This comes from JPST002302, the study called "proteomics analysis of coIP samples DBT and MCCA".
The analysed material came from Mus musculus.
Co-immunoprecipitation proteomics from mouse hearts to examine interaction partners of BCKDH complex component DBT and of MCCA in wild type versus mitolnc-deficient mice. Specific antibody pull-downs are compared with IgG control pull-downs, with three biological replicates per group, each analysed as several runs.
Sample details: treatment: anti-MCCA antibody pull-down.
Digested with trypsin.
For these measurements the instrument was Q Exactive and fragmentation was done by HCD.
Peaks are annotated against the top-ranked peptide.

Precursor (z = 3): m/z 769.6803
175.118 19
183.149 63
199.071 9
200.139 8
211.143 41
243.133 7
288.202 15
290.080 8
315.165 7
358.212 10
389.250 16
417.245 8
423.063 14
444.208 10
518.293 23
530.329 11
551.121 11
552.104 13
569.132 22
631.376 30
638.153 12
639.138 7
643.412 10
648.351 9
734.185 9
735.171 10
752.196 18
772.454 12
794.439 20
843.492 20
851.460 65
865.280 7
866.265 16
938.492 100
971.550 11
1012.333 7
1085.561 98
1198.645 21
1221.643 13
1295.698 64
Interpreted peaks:
ion	m/z
y1 +R	175.118
y2 +L	288.202
y3 +T	389.250
y4 +E	518.293
y5 +I	631.376
y6 +Y	794.439
y7 +G	851.460
y8 +S	938.492
y9 +F	1085.561
y10 +L	1198.645
y11 +P	1295.698
y11++	648.351
b4	569.132
b8	1012.333
b3-NH3	423.063
b4-H2O	551.121
b4-NH3	552.104
b5-H2O	638.153
b5-NH3	639.138
b6-H2O	752.196
b7-H2O	865.280
b7-NH3	866.265
internal PL-CO	183.149
internal PL	211.143
internal LE	243.133
internal C(+57.02)E	290.080
internal SNL	315.165
internal PLF	358.212
internal ESNL	444.208
Ranked matches:
- QC(+47.98)C(+57.02)ESNLEPLFSGYIETLR: 0.90
Chemical formula: C97H151N25O36S2; Theoretical neutral mass: 2306.0195 Da; Mass error: -0.2 ppm; Bonds covered: 12 of 18; Measured neutral mass: 2306.019 Da; Stretches of unproven order: Q1-E4, S5-E8